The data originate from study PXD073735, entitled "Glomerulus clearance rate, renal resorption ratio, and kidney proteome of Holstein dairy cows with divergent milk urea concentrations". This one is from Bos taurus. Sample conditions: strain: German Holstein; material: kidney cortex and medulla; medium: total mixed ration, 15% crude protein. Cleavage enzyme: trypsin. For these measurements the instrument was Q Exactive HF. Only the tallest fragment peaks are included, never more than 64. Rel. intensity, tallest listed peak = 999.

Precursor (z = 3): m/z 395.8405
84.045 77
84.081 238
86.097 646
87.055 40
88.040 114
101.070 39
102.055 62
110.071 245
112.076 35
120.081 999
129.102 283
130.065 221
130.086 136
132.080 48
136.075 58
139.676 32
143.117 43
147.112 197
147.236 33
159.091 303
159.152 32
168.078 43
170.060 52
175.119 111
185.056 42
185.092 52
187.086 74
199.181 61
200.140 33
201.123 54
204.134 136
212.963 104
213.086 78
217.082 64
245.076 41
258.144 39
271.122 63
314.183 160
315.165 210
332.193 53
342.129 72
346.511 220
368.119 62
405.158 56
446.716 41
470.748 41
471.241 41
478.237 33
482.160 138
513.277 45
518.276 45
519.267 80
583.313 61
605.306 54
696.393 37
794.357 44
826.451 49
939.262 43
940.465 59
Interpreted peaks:
* 159.091 = immonium W
* 129.102 = y(1)-H2O
* 110.071 = immonium H
* 84.081 = immonium K-NH3
* 315.165 = y(3)-NH3
* 147.112 = y(1)
* 314.183 = y(3)-H2O
* 482.160 = b(4)
* 130.086 = y(1)-NH3
* 204.134 = y(2)
* 88.040 = a(1)
* 84.045 = immonium Q-NH3
* 368.119 = b(3)
* 332.193 = y(3)
* 518.276 = y(4)
* 87.055 = immonium N
* 101.070 = immonium Q
* 478.237 = y(7)++
Best hit: DDHNWWQGK
Est. probability: 99%
Other possibilities: none in contention
Modifications: none
Formula: C53H68N16O16
Error: -0.2 ppm
Intensity explained: 38%
Observed mass: 1184.500 Da